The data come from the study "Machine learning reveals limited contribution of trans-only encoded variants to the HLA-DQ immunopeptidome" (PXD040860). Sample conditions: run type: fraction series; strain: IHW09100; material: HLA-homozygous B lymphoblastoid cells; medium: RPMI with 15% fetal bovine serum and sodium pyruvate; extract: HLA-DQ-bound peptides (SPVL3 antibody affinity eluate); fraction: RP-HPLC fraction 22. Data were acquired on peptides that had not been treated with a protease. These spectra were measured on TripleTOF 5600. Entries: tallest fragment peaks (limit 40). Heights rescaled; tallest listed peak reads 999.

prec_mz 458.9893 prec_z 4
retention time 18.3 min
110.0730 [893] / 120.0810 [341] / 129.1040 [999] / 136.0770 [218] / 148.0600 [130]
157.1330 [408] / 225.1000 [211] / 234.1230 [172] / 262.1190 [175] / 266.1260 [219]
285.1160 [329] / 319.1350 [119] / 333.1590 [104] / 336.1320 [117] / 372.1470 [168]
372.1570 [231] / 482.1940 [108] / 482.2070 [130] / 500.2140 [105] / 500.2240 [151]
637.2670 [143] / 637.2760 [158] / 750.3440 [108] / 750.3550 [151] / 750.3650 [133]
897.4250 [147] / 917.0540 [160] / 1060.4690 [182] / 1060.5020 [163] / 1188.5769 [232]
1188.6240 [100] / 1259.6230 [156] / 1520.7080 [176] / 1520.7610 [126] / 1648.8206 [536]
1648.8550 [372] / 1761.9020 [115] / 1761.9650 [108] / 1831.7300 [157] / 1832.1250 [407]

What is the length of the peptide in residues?
Residues: 15.

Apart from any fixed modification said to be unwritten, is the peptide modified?
Negative.

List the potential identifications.
1. ALKNFAKYFLHQSHE: secure, 99%

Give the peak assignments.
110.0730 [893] [immonium H] / 120.0810 [341] [immonium F] / 129.1040 [999] [unassigned] / 136.0770 [218] [immonium Y] / 148.0600 [130] [y1]
157.1330 [408] [a2] / 225.1000 [211] [internal SH] / 234.1230 [172] [internal NF-CO] / 262.1190 [175] [internal NF] / 266.1260 [219] [internal HQ]
285.1160 [329] [y2] / 319.1350 [119] [y5^2+] / 333.1590 [104] [internal NFA] / 336.1320 [117] [unassigned] / 372.1470 [168] [y3]
372.1570 [231] [unassigned] / 482.1940 [108] [y4-H2O] / 482.2070 [130] [unassigned] / 500.2140 [105] [y4] / 500.2240 [151] [unassigned]
637.2670 [143] [y5] / 637.2760 [158] [unassigned] / 750.3440 [108] [unassigned] / 750.3550 [151] [y6] / 750.3650 [133] [unassigned]
897.4250 [147] [y7] / 917.0540 [160] [unassigned] / 1060.4690 [182] [y8] / 1060.5020 [163] [unassigned] / 1188.5769 [232] [y9]
1188.6240 [100] [unassigned] / 1259.6230 [156] [y10] / 1520.7080 [176] [y12] / 1520.7610 [126] [unassigned] / 1648.8206 [536] [y13]
1648.8550 [372] [unassigned] / 1761.9020 [115] [y14] / 1761.9650 [108] [unassigned] / 1831.7300 [157] [unassigned] / 1832.1250 [407] [unassigned]

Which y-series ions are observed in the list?
y1, y2, y3, y4, y5, y6, y7, y8, y9, y10, y12, y13 and y14.

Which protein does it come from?
Ferritin heavy chain (FTH1, P02794), residues 48 to 62.